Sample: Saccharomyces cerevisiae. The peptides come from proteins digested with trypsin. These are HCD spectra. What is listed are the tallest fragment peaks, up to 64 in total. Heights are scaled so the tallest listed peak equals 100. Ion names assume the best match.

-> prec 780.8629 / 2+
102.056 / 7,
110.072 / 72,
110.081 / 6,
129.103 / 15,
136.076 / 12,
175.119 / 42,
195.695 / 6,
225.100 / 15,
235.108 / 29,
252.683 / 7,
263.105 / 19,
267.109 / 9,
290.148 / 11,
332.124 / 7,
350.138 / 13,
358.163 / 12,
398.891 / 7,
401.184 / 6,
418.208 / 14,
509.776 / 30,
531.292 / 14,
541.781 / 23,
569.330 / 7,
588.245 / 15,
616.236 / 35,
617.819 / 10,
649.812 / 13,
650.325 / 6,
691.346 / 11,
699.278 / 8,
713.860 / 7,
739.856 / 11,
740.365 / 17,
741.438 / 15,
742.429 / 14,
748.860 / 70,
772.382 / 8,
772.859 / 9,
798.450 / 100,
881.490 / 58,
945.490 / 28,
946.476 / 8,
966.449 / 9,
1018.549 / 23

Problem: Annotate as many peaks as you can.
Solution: y1 175.119 | y2 290.148 | y3 418.208 | y4 531.292 | y6 741.438 | y7 798.450 | y8 945.490 | y9++ 541.781 | y11++ 649.812 | b2 263.105 | b3 350.138 | b5 616.236 | y3-NH3 401.184 | y8-CH4SO 881.490 | y9-CH4SO 1018.549 | y9-CH4SO++ 509.776 | y11-CH4SO++ 617.819 | b3-H2O 332.124 | b6-CH4SO 699.278 | a2 235.108 | a5 588.245 | internal EH 267.109 | imm(E) 102.056 | imm(H) 110.072

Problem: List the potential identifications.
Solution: DFSEHM[Oxidation]GPILQDR (prob. 0.99)

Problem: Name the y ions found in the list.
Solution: y1, y2, y3, y4, y6, y7, y8, y9 and y11.

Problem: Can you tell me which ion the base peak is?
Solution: The peak at m/z 798.450 belongs to y7, i.e. the last 7 residues (GPILQDR), charge 1+.

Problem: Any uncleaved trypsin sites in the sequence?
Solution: No, none.